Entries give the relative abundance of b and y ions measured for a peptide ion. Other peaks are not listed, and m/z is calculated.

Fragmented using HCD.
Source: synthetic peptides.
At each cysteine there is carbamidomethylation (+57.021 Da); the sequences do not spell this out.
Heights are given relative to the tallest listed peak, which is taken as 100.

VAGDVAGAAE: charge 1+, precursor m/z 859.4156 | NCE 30
171.113	24	b2
219.098	19	y2
228.134	14	b3
343.161	100	b4
418.193	25	y5
442.230	31	b5
513.267	21	b6
570.288	29	b7
641.325	43	b8
712.362	19	b9

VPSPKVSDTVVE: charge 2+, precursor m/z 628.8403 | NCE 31
148.060	37	y1
197.128	10	b2
247.129	84	y2
284.160	6	b3
346.197	1	y3
405.721	3	b8 2+
447.245	22	y4
456.245	26	b9 2+
505.779	29	b10 2+
509.308	4	b5
555.314	6	b11 2+
579.306	7	y11 2+
608.377	7	b6
695.409	2	b7
810.436	8	b8
911.483	49	b9
973.520	6	y9
1010.552	100	b10
1060.552	4	y10
1109.620	9	b11
1157.605	2	y11

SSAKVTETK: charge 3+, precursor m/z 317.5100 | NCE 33
147.113	59	y1
175.071	14	b2
248.160	100	y2
353.211	9	y6 2+
377.203	17	y3
388.729	3	y7 2+
432.245	2	y8 2+
473.272	3	b5
478.251	59	y4
577.319	68	y5
705.414	15	y6
776.451	2	y7

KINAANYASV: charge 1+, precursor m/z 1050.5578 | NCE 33
205.118	6	y2
242.186	9	b2
276.155	2	y3
356.229	22	b3
427.266	43	b4
439.219	6	y4
498.303	100	b5
553.262	4	y5
612.346	43	b6
775.410	61	b7
809.379	6	y8
846.447	57	b8
933.479	25	b9